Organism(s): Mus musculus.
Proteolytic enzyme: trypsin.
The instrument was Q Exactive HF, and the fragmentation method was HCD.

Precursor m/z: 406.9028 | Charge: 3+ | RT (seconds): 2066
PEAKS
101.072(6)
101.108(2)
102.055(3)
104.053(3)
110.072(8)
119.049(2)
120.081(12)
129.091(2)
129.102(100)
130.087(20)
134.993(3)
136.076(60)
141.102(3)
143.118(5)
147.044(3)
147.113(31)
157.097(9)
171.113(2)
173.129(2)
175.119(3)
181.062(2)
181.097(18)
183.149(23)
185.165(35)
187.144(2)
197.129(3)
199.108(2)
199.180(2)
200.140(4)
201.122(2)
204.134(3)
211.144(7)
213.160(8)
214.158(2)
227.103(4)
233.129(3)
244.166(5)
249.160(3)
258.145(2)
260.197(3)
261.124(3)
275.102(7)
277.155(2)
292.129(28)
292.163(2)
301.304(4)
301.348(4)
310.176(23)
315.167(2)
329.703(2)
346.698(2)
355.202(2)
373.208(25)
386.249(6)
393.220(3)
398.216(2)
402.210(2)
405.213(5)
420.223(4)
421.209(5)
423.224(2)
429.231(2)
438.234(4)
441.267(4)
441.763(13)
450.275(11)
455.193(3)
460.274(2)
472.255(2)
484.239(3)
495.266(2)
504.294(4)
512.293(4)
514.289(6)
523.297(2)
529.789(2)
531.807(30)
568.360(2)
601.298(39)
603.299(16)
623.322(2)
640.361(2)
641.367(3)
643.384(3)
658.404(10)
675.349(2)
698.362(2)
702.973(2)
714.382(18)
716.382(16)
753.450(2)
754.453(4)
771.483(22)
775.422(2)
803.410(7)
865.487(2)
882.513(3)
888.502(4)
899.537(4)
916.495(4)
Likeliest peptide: GVYQINRQIK
ID confidence: 99%
Mods: none
Formula: C54H91N17O15
Error: -1.2 ppm
Matched intensity: 47%
Protein: Echinoderm microtubule-associated protein-like 4 (Eml4, Q3UMY5)
Neutral mass: 1217.687 Da
Order taken from the database: G1-V2, R7-Q8
Fragment annotation: 147.113 = y(1), 260.197 = y(2), 658.404 = y(5), 329.703 = y(5)++, 771.483 = y(6), 386.249 = y(6)++, 899.537 = y(7), 450.275 = y(7)++, 531.807 = y(8)++, 157.097 = b(2), 675.349 = b(6), 130.087 = y(1)-NH3, 641.367 = y(5)-NH3, 754.453 = y(6)-NH3, 882.513 = y(7)-NH3, 441.763 = y(7)-NH3++, 523.297 = y(8)-NH3++, 129.102 = a(2), 292.163 = a(3), 292.129 = int(YQ), 405.213 = int(YQI), 512.293 = int(QINR), 101.072 = imm. Q, 101.108 = imm. K, 136.076 = imm. Y